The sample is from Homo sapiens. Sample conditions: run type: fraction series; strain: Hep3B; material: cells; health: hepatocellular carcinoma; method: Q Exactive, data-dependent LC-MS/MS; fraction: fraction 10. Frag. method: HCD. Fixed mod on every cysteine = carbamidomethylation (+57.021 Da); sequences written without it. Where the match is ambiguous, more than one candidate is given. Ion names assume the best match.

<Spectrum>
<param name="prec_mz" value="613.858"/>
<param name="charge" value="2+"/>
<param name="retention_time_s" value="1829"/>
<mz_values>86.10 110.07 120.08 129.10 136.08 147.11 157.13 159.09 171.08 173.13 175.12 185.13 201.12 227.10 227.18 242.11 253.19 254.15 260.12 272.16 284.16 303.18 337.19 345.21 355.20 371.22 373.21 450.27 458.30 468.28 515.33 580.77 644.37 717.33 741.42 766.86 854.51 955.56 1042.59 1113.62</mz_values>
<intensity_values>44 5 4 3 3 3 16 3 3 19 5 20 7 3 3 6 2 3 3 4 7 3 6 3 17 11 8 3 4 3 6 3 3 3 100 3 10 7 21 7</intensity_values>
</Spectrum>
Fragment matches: 175.12 -> y1, 303.18 -> y2, 515.33 -> y4, 644.37 -> y5, 741.42 -> y6, 371.22 -> y6++, 854.51 -> y7, 955.56 -> y8, 1042.59 -> y9, 1113.62 -> y10, 185.13 -> b2, 272.16 -> b3, 373.21 -> b4, 254.15 -> b3-H2O, 355.20 -> b4-H2O, 468.28 -> b5-H2O, 157.13 -> a2, 345.21 -> a4, 227.10 -> internal PE, 242.11 -> internal AST-H2O, 260.12 -> internal AST, 86.10 -> imm(L/I)
Best candidate: IASTLPELVQR (0.99)
Share of listed intensity explained: 78%
Protein match: Dynactin subunit 2 (DCTN2, Q13561)
Protein positions: 322-332
Species: Homo sapiens
Observed mass: 1225.701 Da